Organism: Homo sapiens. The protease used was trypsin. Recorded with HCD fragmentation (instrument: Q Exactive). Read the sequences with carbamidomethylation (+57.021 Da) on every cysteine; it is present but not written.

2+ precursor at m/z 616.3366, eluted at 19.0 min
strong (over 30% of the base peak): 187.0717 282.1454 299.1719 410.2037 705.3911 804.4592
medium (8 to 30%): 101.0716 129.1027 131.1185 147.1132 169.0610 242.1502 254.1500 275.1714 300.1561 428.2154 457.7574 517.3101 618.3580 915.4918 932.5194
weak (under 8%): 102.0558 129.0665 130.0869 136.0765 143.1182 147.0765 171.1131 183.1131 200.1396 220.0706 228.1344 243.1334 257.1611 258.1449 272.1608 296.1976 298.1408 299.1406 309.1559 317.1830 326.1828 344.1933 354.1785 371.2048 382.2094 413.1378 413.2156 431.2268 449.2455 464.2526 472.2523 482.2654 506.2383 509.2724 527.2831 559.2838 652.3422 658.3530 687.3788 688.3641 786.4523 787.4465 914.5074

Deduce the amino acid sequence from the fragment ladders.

The 2+ precursor at m/z 616.3366 corresponds to a neutral mass of 1230.659 Da.

y ions: C-terminus first, starting mass water plus a proton (19.018):
y1 147.1132: +128.0954 = K
y2 275.1714: +128.0582 = Q
y? 517.3101: +242.1387 = perhaps E + L/I, or K + N (order unknown)
y? 618.3580: +101.0479 = T
y? 705.3911: +87.0331 = S
y? 804.4592: +99.0681 = V
y? 932.5194: +128.0602 = Q
MH+ minus the last y ion: 299.15 = perhaps L/I + W (order unknown)

b series, read from the N-terminus, beginning at a proton (1.007):
b? 187.0717: +186.0644 = perhaps W, or A + D, or E + G (order unknown)
b? 300.1561: +113.0844 = L/I
b? 428.2154: +128.0593 = Q
b? 527.2831: +99.0677 = V

These steps get as far as <gap 186.0644>LQVST<gap 242.1387>QK, leaving the gaps open. I and L are not distinguished.

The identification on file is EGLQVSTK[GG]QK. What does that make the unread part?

EG weighs 186.064, for the gap of 186.0644.
K[GG] weighs 242.138, for the gap of 242.1387.
Whole peptide: calculated 1230.657 Da, measured 1230.659.

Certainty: 0.99
Labelled peaks: y1 147.1132; y2 275.1714; y3 517.3101; y4 618.3580; y5 705.3911; y6 804.4592; y7 932.5194; b2 187.0717; b3 300.1561; b4 428.2154; b5 527.2831; y1-H2O 129.1027; y1-NH3 130.0869; y2-H2O 257.1611; y2-NH3 258.1449; y5-H2O 687.3788; y5-NH3 688.3641; y5-H2O^2+ 344.1933; y6-H2O 786.4523; y7-H2O 914.5074; y7-NH3 915.4918; y7-H2O^2+ 457.7574; b2-H2O 169.0610; b3-H2O 282.1454; b4-H2O 410.2037; b5-H2O 509.2724; a1 102.0558; a3 272.1608; internal GL-CO 143.1182; internal GL 171.1131; internal QV-CO 200.1396; internal QV 228.1344; internal LQ 242.1502; internal GLQ 299.1719; internal K[GG]Q 371.2048; internal STK[GG]-H2O 413.2156; internal STK[GG] 431.2268; internal TK[GG]Q 472.2523; internal STK[GG]Q 559.2838; imm Q 101.0716